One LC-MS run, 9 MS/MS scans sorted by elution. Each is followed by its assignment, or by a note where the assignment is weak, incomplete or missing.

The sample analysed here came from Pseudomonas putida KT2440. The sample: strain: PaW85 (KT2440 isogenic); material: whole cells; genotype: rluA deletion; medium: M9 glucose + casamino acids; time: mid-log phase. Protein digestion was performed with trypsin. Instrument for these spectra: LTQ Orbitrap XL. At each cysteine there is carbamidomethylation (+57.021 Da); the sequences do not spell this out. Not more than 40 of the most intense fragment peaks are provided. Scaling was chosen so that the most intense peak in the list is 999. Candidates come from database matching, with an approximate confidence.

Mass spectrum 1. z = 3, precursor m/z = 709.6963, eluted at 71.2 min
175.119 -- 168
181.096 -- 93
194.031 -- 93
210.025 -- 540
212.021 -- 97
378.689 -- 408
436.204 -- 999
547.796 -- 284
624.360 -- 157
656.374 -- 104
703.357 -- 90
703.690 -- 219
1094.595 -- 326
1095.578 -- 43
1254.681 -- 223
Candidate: RQRAEDDQLGTQAPLAAER as its M+2 isotope [0.60]; alternatively other [0.40]
Peaks accounted for:
- y1, 175.12
- b6 2+, 378.69
- b7 2+, 436.20
- y6, 656.37
- p-NH3 3+, 703.36
- p-NH3 3+ iso1, 703.69
- y12, 1254.68

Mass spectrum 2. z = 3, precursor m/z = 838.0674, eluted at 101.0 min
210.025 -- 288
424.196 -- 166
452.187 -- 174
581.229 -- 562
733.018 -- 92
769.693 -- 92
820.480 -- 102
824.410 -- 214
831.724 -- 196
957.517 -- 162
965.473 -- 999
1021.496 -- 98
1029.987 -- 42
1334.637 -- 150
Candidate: ADQHEPNAPHGDHFHGFTVQLR as its M+2 isotope [0.60]; alternatively other [0.40]
Peaks accounted for:
- b4, 452.19
- b5, 581.23
- y7, 820.48
- y14 2+, 824.41
- p-NH3 3+, 831.72
- y8, 957.52
- y17 2+, 965.47
- y18-NH3 2+, 1021.50
- y18 2+, 1029.99

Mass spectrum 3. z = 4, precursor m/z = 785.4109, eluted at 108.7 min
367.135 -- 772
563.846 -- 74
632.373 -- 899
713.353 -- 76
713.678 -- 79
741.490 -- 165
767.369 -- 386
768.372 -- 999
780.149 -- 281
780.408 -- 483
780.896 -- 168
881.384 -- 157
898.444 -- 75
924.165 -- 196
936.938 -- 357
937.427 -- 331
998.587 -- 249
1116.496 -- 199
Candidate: GGHDPYKVYAAYHEAVNHKEQPTVILAK as its M+3 isotope [0.55]; alternatively other [0.45]
Peaks accounted for:
- b4, 367.14
- y10 2+, 563.85
- y11 2+, 632.37
- b19 3+, 713.35
- y7, 741.49
- p-H2O 4+, 780.15
- p-NH3 4+, 780.41
- b17 2+, 936.94
- y9, 998.59

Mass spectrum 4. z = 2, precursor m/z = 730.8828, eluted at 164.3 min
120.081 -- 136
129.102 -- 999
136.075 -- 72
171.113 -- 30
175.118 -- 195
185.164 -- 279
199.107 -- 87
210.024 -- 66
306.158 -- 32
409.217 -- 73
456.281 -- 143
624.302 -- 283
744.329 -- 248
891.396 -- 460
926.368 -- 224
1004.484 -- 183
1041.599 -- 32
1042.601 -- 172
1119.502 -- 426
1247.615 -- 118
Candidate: VLKDIFGYDSFR as its M+1 isotope [0.99]
Calculated mass: 1458.7507 Da
Intensity explained: 61%
Cleavages seen: 7 of 11
Peaks accounted for:
- imm. F, 120.08
- imm. Y, 136.08
- y1, 175.12
- a2, 185.16
- y3, 409.22
- b4, 456.28
- y10 2+, 624.30
- y6, 744.33
- y7, 891.40
- y8, 1004.48
- y9, 1119.50
- y10, 1247.62

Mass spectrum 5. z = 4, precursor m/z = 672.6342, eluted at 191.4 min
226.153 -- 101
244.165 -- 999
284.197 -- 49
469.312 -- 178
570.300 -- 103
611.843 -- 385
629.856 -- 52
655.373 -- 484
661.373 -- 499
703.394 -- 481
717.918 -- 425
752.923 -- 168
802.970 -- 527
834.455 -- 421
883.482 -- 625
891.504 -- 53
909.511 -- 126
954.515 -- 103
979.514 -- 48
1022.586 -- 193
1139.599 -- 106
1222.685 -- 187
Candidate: KQIVADLDAQGLLVSIDDHALKVPK as its M+1 isotope [0.90]
Calculated mass: 2685.5065 Da
Intensity explained: 76%
Cleavages seen: 10 of 24
Peaks accounted for:
- b4-H2O 2+, 226.15
- y2, 244.17
- y5-NH3 2+, 284.20
- b4, 469.31
- b11 2+, 570.30
- y11 2+, 611.84
- b6, 655.37
- y12 2+, 661.37
- y13 2+, 717.92
- y15 2+, 802.97
- b8, 883.48
- b9, 954.52
- b11, 1139.60
- y11, 1222.69

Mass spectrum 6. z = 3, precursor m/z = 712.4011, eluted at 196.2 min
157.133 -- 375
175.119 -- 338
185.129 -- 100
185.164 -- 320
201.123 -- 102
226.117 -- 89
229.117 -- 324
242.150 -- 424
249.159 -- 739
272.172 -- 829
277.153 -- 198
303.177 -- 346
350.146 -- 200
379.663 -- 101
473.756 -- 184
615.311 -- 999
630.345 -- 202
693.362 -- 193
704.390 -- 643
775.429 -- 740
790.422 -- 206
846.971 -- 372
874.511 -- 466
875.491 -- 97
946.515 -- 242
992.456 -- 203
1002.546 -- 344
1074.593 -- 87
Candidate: IQAKDHPGVLAQVASILSER as its M+3 isotope [0.90]
Calculated mass: 2131.1750 Da
Intensity explained: 42%
Cleavages seen: 9 of 19
Peaks accounted for:
- y1, 175.12
- b2, 242.15
- int. DHP, 350.15
- b9 2+, 473.76
- b6, 693.36
- y6, 704.39
- y7, 775.43
- b7, 790.42
- y8, 874.51
- b9, 946.52
- y9, 1002.55

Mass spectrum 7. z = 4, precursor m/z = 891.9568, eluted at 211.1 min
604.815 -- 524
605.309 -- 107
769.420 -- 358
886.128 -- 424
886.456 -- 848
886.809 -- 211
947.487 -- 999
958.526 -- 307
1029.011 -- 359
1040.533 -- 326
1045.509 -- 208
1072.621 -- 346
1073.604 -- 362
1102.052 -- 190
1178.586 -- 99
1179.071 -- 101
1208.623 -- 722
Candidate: KQVIGDEISDDYIKSFLQFEPADGVTSPSLHK as its M+1 isotope [0.60]; alternatively other [0.40]
Peaks accounted for:
- y12 2+, 604.82
- y7, 769.42
- y10, 1040.53
- b20 2+, 1178.59
- y12, 1208.62

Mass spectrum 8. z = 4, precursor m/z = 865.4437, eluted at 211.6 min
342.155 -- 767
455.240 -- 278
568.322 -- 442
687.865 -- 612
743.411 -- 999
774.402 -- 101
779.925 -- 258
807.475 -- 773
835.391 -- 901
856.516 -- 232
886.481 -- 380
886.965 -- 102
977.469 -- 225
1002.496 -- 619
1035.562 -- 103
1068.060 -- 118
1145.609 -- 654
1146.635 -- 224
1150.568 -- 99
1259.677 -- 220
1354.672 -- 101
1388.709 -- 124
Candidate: GFHLLTSKPVM(ox)YIANVAEDGFDNNPHLDVVK as its M+2 isotope [0.90]
Calculated mass: 3455.7184 Da
Intensity explained: 44%
Cleavages seen: 9 of 30
Peaks accounted for:
- b3, 342.16
- b4, 455.24
- b5, 568.32
- y7, 807.48
- y15 2+, 835.39
- y18 2+, 977.47
- y9, 1035.56
- y10, 1150.57
- y12, 1354.67

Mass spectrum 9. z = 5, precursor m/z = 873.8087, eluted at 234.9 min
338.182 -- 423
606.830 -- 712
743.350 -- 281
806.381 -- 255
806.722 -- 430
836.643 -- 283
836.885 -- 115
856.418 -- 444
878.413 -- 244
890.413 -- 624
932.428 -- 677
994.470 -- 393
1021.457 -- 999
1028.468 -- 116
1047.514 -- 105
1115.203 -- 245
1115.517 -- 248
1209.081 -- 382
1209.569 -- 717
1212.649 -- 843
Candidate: GRMPVSDFMPYTWYNTPNIHFCTFADFEELVHERR as its M+2 isotope [0.55]; alternatively other [0.45]
Peaks accounted for:
- b7, 743.35
- y19 3+, 806.38
- y19 3+ iso1, 806.72
- b8, 890.41
- y22 3+, 932.43
- y23 3+, 994.47
- b9, 1021.46
- y19 2+, 1209.08